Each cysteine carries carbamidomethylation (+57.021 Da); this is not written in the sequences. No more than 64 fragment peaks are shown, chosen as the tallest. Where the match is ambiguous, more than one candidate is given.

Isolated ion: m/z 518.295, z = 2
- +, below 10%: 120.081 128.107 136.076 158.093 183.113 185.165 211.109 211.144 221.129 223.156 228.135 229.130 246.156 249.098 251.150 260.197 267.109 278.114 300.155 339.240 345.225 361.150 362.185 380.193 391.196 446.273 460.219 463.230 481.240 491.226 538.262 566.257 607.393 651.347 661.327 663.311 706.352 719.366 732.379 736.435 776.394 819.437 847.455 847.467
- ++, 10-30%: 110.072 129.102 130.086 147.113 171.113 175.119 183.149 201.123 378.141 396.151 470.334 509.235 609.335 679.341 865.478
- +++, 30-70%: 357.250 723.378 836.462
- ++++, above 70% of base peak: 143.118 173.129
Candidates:
* GIEEHLPIK (confidence 0.99)
Chemical formula: C47H78N12O14
Calculated mass: 1034.5760 Da
Backbone bonds with an ion: 7 of 8
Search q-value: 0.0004
Observed mass: 1034.575 Da
Residues whose order the peaks leave open: G1-I2
Peaks accounted for: 147.113 is y1; 260.197 is y2; 357.250 is y3; 470.334 is y4; 607.393 is y5; 736.435 is y6; 865.478 is y7; 171.113 is b2; 300.155 is b3; 566.257 is b5; 679.341 is b6; 776.394 is b7; 129.102 is y1-H2O; 130.086 is y1-NH3; 339.240 is y3-H2O; 847.467 is y7-H2O; 661.327 is b6-H2O; 143.118 is a2; 538.262 is a5; 651.347 is a6; 183.149 is int LP-CO; 211.144 is int LP; 223.156 is int HL-CO; 249.098 is int EH-H2O; 251.150 is int HL; 267.109 is int EH; 362.185 is int EHL-H2O; 378.141 is int EEH-H2O; 380.193 is int EHL; 396.151 is int EEH; 509.235 is int IEEH; 110.072 is H immonium

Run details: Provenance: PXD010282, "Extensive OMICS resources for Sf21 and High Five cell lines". Organisms in this study: Spodoptera frugiperda and Trichoplusia ni. Recorded for this sample: strain: Sf21; material: cells; extract: tryptic peptides, high pH reversed-phase prefractionated; method: MaxQuant Andromeda peak list, HCD FTMS. Proteins were digested with trypsin. Charge deconvolution was applied to those fragments whose charge was readable.